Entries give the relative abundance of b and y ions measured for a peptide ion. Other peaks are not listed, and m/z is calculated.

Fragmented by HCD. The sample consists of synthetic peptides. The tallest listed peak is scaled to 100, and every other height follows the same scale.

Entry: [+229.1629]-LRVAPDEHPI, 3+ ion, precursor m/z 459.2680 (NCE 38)
132.102 1.0 y1
229.155 95.0 y2
250.181 6.0 b2^2+
299.716 1.0 b3^2+
335.234 4.0 b4^2+
343.254 2.0 b1
383.760 2.0 b5^2+
441.274 100.0 b6^2+
499.355 2.0 b2
505.795 55.0 b7^2+
574.325 12.0 b8^2+
669.461 2.0 b4
881.541 21.0 b6
1010.583 14.0 b7

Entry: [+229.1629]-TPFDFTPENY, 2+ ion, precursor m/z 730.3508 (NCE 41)
182.081 6.0 y1
296.124 8.0 y2
331.218 39.0 b1
522.219 3.0 y4
575.339 9.0 b3
690.366 100.0 b4
837.434 23.0 b5
938.482 10.0 b6
1164.578 1.0 b8

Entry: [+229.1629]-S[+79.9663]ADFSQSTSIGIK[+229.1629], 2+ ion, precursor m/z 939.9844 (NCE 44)
376.276 100.0 y1
397.169 12.0 b1
489.360 18.0 y2
546.381 43.0 y3
583.233 8.0 b3
659.465 9.0 y4
746.497 7.0 y5

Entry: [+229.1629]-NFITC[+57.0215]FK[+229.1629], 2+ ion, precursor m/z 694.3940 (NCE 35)
344.213 99.0 b1
376.276 56.0 y1
491.282 100.0 b2
523.344 35.0 y2
604.366 71.0 b3
683.375 49.0 y3
705.413 31.0 b4
784.422 84.0 y4
865.444 14.0 b5
897.507 30.0 y5
1012.512 9.0 b6
1044.575 19.0 y6

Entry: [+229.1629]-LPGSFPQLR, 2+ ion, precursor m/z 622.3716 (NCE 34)
175.119 21.0 y1
288.203 2.0 y2
343.254 100.0 b1
440.307 1.0 b2
451.248 4.0 y8^2+
513.314 8.0 y4
584.361 8.0 b4
660.383 3.0 y5
731.429 17.0 b5
747.415 2.0 y6
804.436 4.0 y7
901.489 78.0 y8
956.540 4.0 b7
1069.624 2.0 b8

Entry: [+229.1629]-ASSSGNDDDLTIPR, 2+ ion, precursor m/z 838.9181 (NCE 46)
175.119 67.5 y1
272.172 100.0 y2
301.207 55.9 b1
385.256 14.3 y3
388.239 36.4 b2
475.271 29.9 b3
486.303 10.4 y4
562.303 24.7 b4
599.388 58.4 y5
619.325 20.8 b5
714.414 19.5 y6
733.368 13.0 b6
829.441 9.1 y7
848.395 14.3 b7
963.422 13.0 b8
1078.449 37.7 b9
1191.533 2.6 b10

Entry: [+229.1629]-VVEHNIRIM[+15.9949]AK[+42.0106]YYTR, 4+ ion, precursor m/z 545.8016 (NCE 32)
175.119 13.0 y1
220.119 3.0 y3^2+
276.167 12.0 y2
301.650 6.0 y4^2+
329.239 17.0 b1
347.708 62.0 b4^2+
359.884 7.0 b7^3+
386.703 5.0 y5^2+
397.578 2.0 b8^3+
404.729 35.0 b5^2+
428.307 28.0 b2
439.230 42.0 y3
446.590 13.0 b9^3+
461.271 4.0 b6^2+
470.269 4.0 b10^3+
526.971 17.0 b11^3+
539.322 5.0 b7^2+
541.952 31.0 y12^3+
557.350 100.0 b3
595.864 2.0 b8^2+
602.293 58.0 y4
617.989 2.0 y14^3+
630.332 10.0 y9^2+
669.382 4.0 b9^2+
686.874 23.0 y10^2+
694.409 4.0 b4
704.900 13.0 b10^2+
743.895 49.0 y11^2+
772.399 7.0 y5
789.953 9.0 b11^2+
812.425 5.0 y12^2+
843.436 4.0 y6
871.485 3.0 b12^2+
926.480 1.0 y14^2+

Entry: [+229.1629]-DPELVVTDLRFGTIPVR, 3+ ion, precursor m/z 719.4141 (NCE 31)
175.119 14.0 y1
345.197 18.0 b1
371.240 3.0 y3
473.285 1.0 y8^2+
484.324 1.0 y4
529.827 100.0 y9^2+
571.292 4.0 b3
587.341 1.0 y10^2+
642.393 3.0 y6
684.377 11.0 b4
783.445 8.0 b5
789.462 6.0 y7
793.475 3.0 y14^2+
836.959 4.0 b13^2+
882.513 4.0 b6
893.501 11.0 b14^2+
906.523 36.0 y16^2+
942.027 3.0 b15^2+
983.561 2.0 b7
991.562 11.0 b16^2+
1098.588 38.0 b8

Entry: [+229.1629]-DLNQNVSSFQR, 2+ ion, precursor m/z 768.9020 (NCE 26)
175.119 50.0 y1
345.197 100.0 b1
913.494 50.0 b6
1192.607 50.0 y10

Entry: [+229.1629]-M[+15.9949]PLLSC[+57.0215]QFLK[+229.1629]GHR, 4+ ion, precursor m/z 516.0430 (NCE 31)
175.119 8.0 y1
312.178 1.0 y2
363.732 6.0 y4^2+
369.199 4.0 y3
377.206 59.0 b1
420.274 14.0 y5^2+
425.571 4.0 y8^3+
454.582 6.0 y9^3+
474.258 3.0 b2
492.277 2.0 y10^3+
493.809 29.0 y6^2+
557.838 31.0 y7^2+
587.342 30.0 b3
637.853 34.0 y8^2+
681.369 100.0 y9^2+
700.427 14.0 b4
737.911 59.0 y10^2+
787.459 5.0 b5
794.453 1.0 y11^2+
947.489 1.0 b6

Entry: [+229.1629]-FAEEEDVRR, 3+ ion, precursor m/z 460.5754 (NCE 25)
175.119 9.7 y1
215.648 100.0 y3^2+
273.161 11.1 y4^2+
337.683 20.8 y5^2+
377.239 2.8 b1
402.204 19.4 y6^2+
448.276 6.9 b2
502.244 2.8 y8^2+
545.315 1.4 y4
577.318 16.7 b3
603.304 11.1 b8^2+
706.361 13.9 b4
835.404 5.6 b5
950.430 47.2 b6

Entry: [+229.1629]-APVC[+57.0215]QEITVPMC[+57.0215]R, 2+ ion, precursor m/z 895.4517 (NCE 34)
175.119 42.0 y1
301.207 100.0 b1
497.328 13.0 b3
563.243 67.0 y4
662.311 14.0 y5
745.352 18.0 y12^2+
763.359 21.0 y6
785.418 13.0 b5
876.443 19.0 y7
1005.486 14.0 y8
1128.592 23.0 b8
1133.544 11.0 y9
1227.661 21.0 b9
1293.575 22.0 y10
1489.696 79.0 y12